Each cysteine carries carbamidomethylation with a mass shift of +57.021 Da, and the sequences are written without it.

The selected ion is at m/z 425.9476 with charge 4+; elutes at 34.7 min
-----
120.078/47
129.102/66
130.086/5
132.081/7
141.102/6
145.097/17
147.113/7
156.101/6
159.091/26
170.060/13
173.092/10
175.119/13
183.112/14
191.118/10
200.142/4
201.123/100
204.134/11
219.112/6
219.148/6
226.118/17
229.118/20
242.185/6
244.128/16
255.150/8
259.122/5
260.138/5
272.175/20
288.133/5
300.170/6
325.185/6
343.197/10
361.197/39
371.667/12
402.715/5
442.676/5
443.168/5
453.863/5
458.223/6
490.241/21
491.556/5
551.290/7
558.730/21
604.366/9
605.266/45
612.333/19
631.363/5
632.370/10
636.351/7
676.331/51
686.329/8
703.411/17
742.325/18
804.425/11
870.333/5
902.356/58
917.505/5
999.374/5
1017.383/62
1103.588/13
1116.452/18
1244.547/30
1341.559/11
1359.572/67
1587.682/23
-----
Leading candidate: IDIDKVDCHDEWR
P(correct): 99%
Chemical formula: C72H109N21O25S | Explained intensity: 57% | Cleavages seen: 12 of 12 | Protein match: Uncharacterized protein (SMACR_09337, A0A8S8ZER1) | Position in protein: 13-25 | Neutral mass: 1699.761 Da | Order not shown by the fragments: none
Annotated peaks:
- a2, 201.123
- y10, 1359.572
- y7, 1017.383
- y6, 902.356
- y4, 605.266
- y2, 361.197
- y9, 1244.547
- imm(W), 159.091
- y12, 1587.682
- y3, 490.241
- y8++, 558.730
- b2, 229.118
- y8, 1116.452
- y5, 742.325
- int(DK), 244.128
- y1, 175.119
- y5++, 371.667
- y10-H2O, 1341.559
- int(DKV), 343.197
- int(DKVD), 458.223
- y6-NH3++, 443.168
- y6-H2O++, 442.676
- y10+++, 453.863
- y7-H2O, 999.374
- y11+++, 491.556

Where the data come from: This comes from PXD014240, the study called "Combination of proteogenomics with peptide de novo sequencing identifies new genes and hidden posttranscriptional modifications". Sample: Sordaria macrospora. Proteolysis: trypsin.